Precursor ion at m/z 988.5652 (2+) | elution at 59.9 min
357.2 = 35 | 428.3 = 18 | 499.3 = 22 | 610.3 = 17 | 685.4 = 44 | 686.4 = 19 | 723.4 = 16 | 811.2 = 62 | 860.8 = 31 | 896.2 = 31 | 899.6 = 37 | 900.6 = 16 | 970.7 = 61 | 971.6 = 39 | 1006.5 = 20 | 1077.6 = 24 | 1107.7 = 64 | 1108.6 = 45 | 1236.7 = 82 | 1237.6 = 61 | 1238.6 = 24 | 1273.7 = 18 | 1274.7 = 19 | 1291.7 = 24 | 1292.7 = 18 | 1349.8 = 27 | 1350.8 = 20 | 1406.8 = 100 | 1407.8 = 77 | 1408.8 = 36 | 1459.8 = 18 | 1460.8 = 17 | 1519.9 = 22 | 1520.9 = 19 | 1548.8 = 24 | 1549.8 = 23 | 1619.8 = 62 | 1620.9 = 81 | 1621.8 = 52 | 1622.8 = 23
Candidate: NAAVTLGIEHATISVAAPIK
Conf.: very strong, 99%
Calculated monoisotopic mass: 1975.1102 Da
Neutral mass: 1975.116 Da
Residues whose order the peaks leave open: N1-A2, T12-I13, S14-V15, P18-K20
Interpreted peaks:
m/z 357.2: y3
m/z 428.3: y4
m/z 499.3: y5
m/z 610.3: b7-NH3
m/z 685.4: y7
m/z 686.4: y7 iso1
m/z 723.4: b8-NH3
m/z 811.2: y16^2
m/z 860.8: y17^2
m/z 896.2: y18^2
m/z 899.6: y9
m/z 900.6: y9 iso1
m/z 970.7: y10
m/z 971.6: y10 iso1
m/z 1006.5: b10
m/z 1077.6: b11
m/z 1107.7: y11
m/z 1108.6: y11 iso1
m/z 1236.7: y12
m/z 1237.6: y12 iso1
m/z 1273.7: b13-H2O
m/z 1274.7: b13-NH3
m/z 1291.7: b13
m/z 1292.7: b13 iso1
m/z 1349.8: y13
m/z 1350.8: y13 iso1
m/z 1406.8: y14
m/z 1407.8: y14 iso1
m/z 1459.8: b15-H2O
m/z 1519.9: y15
m/z 1520.9: y15 iso1
m/z 1548.8: b16
m/z 1549.8: b16 iso1
m/z 1619.8: b17
m/z 1620.9: y16
m/z 1621.8: y16 iso1

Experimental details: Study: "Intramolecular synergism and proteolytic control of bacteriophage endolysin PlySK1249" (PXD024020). The study covers Streptococcus agalactiae FSL S3-026 and Streptococcus dysgalactiae subsp. equisimilis SK1249. Proteolysis was carried out with trypsin. The fragment scans are low resolution (about ±0.5 m/z).